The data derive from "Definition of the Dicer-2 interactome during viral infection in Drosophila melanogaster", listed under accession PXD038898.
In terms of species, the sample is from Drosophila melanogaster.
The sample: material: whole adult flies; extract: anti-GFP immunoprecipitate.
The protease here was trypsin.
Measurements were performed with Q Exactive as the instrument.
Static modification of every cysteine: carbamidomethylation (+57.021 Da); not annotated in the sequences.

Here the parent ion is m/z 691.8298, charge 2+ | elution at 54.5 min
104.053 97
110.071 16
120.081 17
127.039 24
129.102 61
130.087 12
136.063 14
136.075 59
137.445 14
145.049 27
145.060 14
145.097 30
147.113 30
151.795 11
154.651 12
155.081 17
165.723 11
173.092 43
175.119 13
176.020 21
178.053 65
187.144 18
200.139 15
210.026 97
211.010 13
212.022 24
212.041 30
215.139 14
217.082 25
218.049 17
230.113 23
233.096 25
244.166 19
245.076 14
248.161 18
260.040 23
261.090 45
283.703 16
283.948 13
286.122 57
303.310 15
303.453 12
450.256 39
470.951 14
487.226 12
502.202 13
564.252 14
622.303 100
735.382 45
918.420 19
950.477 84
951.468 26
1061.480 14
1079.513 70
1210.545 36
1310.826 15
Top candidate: ATMESQLGDTTTK 99%
Mods: none
Formula: C55H95N15O24S
Theoretical neutral mass: 1381.6395 Da
Precursor error: +4.0 ppm
Matched intensity: 52%
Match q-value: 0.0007
Protein: Prominin, isoform D (prom, B7YZQ3)
Position in protein: 778-790
Protein's organism: Drosophila melanogaster
Peak labels: 147.11 y1+ +K; 248.16 y2+ +T; 450.26 y4+ +TT; 622.30 y6+ +GD; 735.38 y7+ +L; 950.48 y9+ +SQ; 1079.51 y10+ +E; 1210.55 y11+ +M; 173.09 b2+ +AT; 129.10 y1-H2O+; 130.09 y1-NH3+; 155.08 b2-H2O+; 286.12 b3-H2O+; 502.20 b5-H2O+; 145.10 a2+; 217.08 int ES; 233.10 int TM; 261.09 int ME; 104.05 immonium M